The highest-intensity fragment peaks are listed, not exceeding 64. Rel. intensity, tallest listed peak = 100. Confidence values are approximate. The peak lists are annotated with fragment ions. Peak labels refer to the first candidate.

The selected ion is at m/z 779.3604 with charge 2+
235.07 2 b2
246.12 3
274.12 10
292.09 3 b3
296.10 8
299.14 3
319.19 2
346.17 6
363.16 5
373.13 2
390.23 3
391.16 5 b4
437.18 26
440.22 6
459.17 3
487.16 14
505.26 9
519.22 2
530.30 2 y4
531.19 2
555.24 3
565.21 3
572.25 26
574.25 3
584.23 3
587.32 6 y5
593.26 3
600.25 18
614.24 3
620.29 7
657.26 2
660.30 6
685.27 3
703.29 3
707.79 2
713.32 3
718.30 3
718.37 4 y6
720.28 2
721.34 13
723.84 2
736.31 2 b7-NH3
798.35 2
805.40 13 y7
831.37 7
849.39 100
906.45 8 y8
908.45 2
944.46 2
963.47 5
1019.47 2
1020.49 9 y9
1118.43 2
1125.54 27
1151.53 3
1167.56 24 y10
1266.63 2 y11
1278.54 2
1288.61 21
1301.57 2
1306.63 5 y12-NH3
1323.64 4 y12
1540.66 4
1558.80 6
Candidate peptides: {"SM(ox)GVFNTSMGNLQR": "near certain, 99%"}
Error: -0.8 ppm; Explained intensity: 18%; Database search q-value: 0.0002; Species: Mus musculus; Neutral mass: 1556.706 Da; Residues the ladder does not order: S1-M2, N11-R14

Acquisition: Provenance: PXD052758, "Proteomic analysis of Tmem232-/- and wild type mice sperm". Taxonomy: Mus musculus. Cleavage enzyme: trypsin. Instrument | timsTOF Pro. Where isotope peaks gave a fragment's charge, it was converted to its singly charged m/z.